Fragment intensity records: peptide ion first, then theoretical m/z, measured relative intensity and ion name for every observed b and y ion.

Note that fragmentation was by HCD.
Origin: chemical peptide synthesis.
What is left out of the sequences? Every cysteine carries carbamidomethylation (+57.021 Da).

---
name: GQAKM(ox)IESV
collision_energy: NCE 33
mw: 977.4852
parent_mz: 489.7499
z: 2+
mass: [118.086, 186.087, 205.118, 257.124, 266.631, 385.219, 431.210, 532.255, 645.339, 722.375, 774.381, 793.412, 861.413]
rel: [45, 50, 100, 13, 5, 9, 2, 29, 30, 8, 21, 15, 8]
label: ["y1", "b2", "y2", "b3", "b5++", "b4", "b8++", "b5", "b6", "y6", "b7", "y7", "b8"]

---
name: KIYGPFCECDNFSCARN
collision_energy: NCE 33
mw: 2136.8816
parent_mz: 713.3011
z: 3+
mass: [133.061, 242.186, 260.618, 289.162, 304.134, 353.700, 360.199, 377.669, 405.250, 433.715, 462.271, 498.236, 520.230, 559.324, 572.219, 607.262, 706.392, 754.330, 766.321, 838.816, 866.423, 868.373, 948.859, 983.400, 995.466, 1143.431, 1155.496, 1270.523, 1272.473, 1384.566]
rel: [8, 11, 2, 12, 3, 2, 21, 2, 17, 2, 16, 2, 41, 6, 2, 100, 20, 39, 2, 2, 8, 22, 1, 13, 9, 8, 3, 3, 5, 2]
label: ["y1", "b2", "y4++", "y2", "y5++", "b6++", "y3", "y6++", "b3", "b7++", "b4", "b8++", "y4", "b5", "y9++", "y5", "b6", "y6", "b12++", "y13++", "b7", "y7", "y15++", "y8", "b8", "y9", "b9", "b10", "y10", "b11"]

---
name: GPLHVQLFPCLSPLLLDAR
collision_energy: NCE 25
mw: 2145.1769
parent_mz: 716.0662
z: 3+
mass: [175.119, 246.156, 350.721, 361.183, 373.221, 399.248, 405.224, 442.764, 446.756, 474.267, 495.282, 504.293, 575.297, 587.351, 627.847, 631.839, 632.352, 675.355, 700.435, 701.382, 723.882, 745.436, 780.424, 797.488, 836.966, 884.520, 892.504, 893.508, 997.604, 1149.587, 1157.635, 1254.688, 1262.671, 1349.703]
rel: [1, 14, 1, 5, 4, 48, 2, 15, 11, 12, 6, 5, 19, 13, 100, 18, 20, 31, 7, 9, 2, 19, 4, 94, 2, 48, 75, 40, 17, 8, 5, 21, 8, 11]
label: ["y1", "y2", "y6++", "y3", "b7++", "y7++", "b4", "y8++", "b8++", "y4", "b9++", "b5", "b10++", "y5", "y11++", "b11++", "b6", "b12++", "y6", "y12++", "b13++", "b7", "b14++", "y7", "b15++", "y8", "b8", "b16++", "y9", "b10", "y10", "y11", "b11", "b12"]

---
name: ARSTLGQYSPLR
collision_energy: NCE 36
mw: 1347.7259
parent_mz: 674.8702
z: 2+
mass: [175.119, 228.146, 288.203, 315.178, 357.698, 385.256, 416.225, 439.230, 472.288, 482.746, 529.309, 531.272, 586.331, 635.351, 639.352, 714.389, 763.410, 820.431, 877.453, 933.515, 964.485, 1034.563, 1061.537, 1121.595, 1174.621]
rel: [100, 23, 2, 8, 6, 27, 5, 5, 21, 5, 12, 2, 10, 27, 6, 40, 15, 88, 22, 42, 52, 30, 2, 74, 18]
label: ["y1", "b2", "y2", "b3", "b7++", "y3", "b4", "b8++", "y4", "b9++", "b5", "b10++", "b6", "y5", "y11++", "b7", "y6", "y7", "b8", "y8", "b9", "y9", "b10", "y10", "b11"]

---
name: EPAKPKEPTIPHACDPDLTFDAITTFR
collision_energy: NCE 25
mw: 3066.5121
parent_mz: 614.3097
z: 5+
mass: [175.119, 227.103, 262.645, 319.187, 322.187, 412.219, 423.235, 426.235, 485.753, 524.283, 592.819, 628.637, 637.367, 650.333, 666.331, 700.014, 708.404, 787.379, 811.058, 823.431, 836.412, 942.451, 970.499, 998.993, 1049.517]
rel: [3, 1, 3, 5, 6, 1, 20, 1, 4, 100, 4, 18, 36, 1, 11, 15, 21, 14, 2, 26, 5, 16, 6, 12, 4]
label: ["y1", "b2", "y4++", "y5++", "y2", "y7++", "y3", "b4", "y8++", "y4", "y10++", "b17+++", "y5", "y11++", "b18+++", "b19+++", "y6", "b21+++", "b22+++", "y7", "b15++", "b17++", "y8", "b18++", "b19++"]

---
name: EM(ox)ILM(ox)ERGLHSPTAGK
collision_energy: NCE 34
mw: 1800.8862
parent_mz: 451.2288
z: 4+
mass: [147.113, 204.134, 237.140, 275.171, 277.085, 280.656, 341.861, 349.185, 376.219, 384.876, 390.169, 433.887, 471.582, 473.272, 509.277, 558.289, 560.304, 576.810, 650.327, 697.363, 706.869]
rel: [39, 38, 49, 42, 12, 10, 2, 12, 40, 3, 2, 13, 38, 100, 26, 4, 47, 10, 35, 6, 22]
label: ["y1", "y2", "y5++", "y3", "b2", "y6++", "y10+++", "y7++", "y4", "y11+++", "b3", "y12+++", "y13+++", "y5", "y14+++", "y15+++", "y6", "y11++", "y12++", "y7", "y13++"]

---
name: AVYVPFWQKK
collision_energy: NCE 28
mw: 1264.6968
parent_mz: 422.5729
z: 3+
mass: [147.113, 171.113, 275.208, 334.176, 368.711, 403.266, 417.237, 466.771, 548.303, 589.346, 736.414, 833.467, 932.535]
rel: [7, 16, 3, 1, 2, 3, 100, 8, 6, 18, 12, 86, 2]
label: ["y1", "b2", "y2", "b3", "y5++", "y3", "y6++", "y7++", "y8++", "y4", "y5", "y6", "y7"]